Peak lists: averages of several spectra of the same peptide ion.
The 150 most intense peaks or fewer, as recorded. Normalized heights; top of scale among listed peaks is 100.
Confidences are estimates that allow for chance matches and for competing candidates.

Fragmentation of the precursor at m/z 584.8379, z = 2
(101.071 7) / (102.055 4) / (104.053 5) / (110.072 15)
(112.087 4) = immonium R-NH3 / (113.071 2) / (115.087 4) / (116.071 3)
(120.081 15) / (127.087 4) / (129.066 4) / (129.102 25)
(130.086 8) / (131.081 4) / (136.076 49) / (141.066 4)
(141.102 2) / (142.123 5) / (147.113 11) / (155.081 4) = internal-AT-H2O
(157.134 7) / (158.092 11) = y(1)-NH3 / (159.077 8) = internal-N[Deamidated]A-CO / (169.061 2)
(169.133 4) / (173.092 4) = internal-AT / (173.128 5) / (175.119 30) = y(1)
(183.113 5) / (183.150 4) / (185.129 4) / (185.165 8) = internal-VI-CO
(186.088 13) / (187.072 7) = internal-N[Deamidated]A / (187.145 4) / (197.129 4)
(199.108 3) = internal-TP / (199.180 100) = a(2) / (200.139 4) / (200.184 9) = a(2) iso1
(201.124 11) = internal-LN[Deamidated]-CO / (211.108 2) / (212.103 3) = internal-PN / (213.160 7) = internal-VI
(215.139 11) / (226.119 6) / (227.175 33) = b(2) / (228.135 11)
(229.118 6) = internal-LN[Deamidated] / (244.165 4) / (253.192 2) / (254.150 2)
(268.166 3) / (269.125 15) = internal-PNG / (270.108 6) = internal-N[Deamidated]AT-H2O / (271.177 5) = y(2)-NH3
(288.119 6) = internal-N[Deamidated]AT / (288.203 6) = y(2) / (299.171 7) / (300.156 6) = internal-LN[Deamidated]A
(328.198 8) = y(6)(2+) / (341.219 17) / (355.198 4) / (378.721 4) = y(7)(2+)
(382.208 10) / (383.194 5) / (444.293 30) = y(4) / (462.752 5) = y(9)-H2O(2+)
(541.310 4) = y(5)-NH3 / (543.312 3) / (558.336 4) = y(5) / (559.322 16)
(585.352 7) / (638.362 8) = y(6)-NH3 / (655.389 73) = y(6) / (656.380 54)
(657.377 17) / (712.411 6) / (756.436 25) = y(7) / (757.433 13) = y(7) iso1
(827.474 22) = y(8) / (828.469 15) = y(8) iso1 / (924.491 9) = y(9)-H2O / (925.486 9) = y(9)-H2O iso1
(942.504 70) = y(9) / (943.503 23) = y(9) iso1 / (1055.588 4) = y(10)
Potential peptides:
1. LLN[Deamidated]ATPNGVIR (99%)
Theoretical neutral mass: 1167.6612 Da | Explained intensity: 60% | Organism: Escherichia coli | Order not shown by the fragments: G8-V9

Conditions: The sample was taken from Escherichia coli. Fragment ions were generated by HCD.